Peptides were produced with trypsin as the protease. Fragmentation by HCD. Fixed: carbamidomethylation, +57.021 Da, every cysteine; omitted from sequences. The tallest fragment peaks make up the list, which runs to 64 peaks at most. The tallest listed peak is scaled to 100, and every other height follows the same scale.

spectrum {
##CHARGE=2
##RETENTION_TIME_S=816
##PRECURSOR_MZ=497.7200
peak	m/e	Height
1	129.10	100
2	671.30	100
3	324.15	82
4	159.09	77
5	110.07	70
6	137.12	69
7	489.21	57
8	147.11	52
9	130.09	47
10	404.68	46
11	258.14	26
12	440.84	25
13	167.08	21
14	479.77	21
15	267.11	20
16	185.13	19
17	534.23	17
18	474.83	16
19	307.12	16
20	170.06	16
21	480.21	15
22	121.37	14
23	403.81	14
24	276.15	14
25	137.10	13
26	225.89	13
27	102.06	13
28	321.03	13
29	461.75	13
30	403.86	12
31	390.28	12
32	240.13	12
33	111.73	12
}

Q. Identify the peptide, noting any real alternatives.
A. WHHEEEK (almost certain, 99%)

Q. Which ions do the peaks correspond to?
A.
129.10 → y1-H2O
671.30 → y5
324.15 → b2
159.09 → W immonium
110.07 → H immonium
489.21 → parent-NH3++
147.11 → y1
130.09 → y1-NH3
404.68 → y6++
258.14 → y2-H2O
267.11 → HE internal
276.15 → y2
102.06 → E immonium

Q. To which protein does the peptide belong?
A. G patch domain-containing protein 4 (GPATCH4, Q5T3I0), residues 296 to 302.

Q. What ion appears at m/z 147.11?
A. It is y1 at m/z 147.11: the last residue (K), charge 1+.

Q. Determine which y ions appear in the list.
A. y1, y2, y5 and y6.